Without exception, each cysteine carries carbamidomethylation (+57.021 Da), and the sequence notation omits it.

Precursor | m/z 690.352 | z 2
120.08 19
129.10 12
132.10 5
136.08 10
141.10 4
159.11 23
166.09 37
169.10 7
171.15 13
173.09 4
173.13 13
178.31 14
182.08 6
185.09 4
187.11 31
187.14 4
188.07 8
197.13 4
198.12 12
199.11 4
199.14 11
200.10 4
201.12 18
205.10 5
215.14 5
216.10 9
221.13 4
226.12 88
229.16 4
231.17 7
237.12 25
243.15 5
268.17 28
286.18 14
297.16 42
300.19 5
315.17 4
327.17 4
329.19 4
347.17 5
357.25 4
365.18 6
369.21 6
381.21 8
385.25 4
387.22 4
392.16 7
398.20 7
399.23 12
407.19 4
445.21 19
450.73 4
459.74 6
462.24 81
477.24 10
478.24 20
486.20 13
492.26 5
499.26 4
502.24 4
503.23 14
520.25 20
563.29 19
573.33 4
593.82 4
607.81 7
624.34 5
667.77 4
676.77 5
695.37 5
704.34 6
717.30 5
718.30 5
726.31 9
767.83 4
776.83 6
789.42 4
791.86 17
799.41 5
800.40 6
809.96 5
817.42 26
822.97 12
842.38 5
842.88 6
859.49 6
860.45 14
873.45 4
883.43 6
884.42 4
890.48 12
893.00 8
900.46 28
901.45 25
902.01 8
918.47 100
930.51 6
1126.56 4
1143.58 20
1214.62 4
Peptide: KNNYPSLTPQAF
Confidence in the match: 0.99
Mods: none; Formula: C63H94N16O19; Bonds covered: 8 of 11; Species: Homo sapiens
Marked peaks: {"imm F": 120.08, "imm Y": 136.08, "y1": 166.09, "SL-CO internal": 173.13, "PS internal": 185.09, "LT-CO internal": 187.14, "LT-H2O internal": 197.13, "TP internal": 199.11, "QA internal": 200.10, "SL internal": 201.12, "LT internal": 215.14, "b2-NH3": 226.12, "y2": 237.12, "b2": 243.15, "PQA internal": 297.16, "TPQ internal": 327.17, "a3": 329.19, "y3-H2O": 347.17, "y3": 365.18, "NNY internal": 392.16, "TPQA internal": 398.20, "PSLT internal": 399.23, "y4-NH3": 445.21, "b8-H2O(2+)": 450.73, "b8(2+)": 459.74, "y4": 462.24, "a4": 492.26, "b9-H2O(2+)": 499.26, "b4-H2O": 502.24, "b4-NH3": 503.23, "b4": 520.25, "y5": 563.29, "b11(2+)": 607.81, "PSLTPQ internal": 624.34, "b6": 704.34, "a7": 789.42, "b7-H2O": 799.41, "b7-NH3": 800.40, "b7": 817.42, "y8": 860.45, "a8": 890.48, "b8-H2O": 900.46, "b8-NH3": 901.45, "b8": 918.47, "b10-NH3": 1126.56, "b10": 1143.58, "b11": 1214.62}

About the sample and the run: Sample: Homo sapiens. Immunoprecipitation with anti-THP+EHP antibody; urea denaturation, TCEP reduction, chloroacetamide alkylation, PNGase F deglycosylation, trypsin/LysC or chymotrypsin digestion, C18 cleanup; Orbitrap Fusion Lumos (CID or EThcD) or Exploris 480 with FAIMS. The sample: method: Orbitrap Fusion Lumos, chymotrypsin digest, EThcD. Cleavage enzyme: chymotrypsin. Fragmentation = HCD.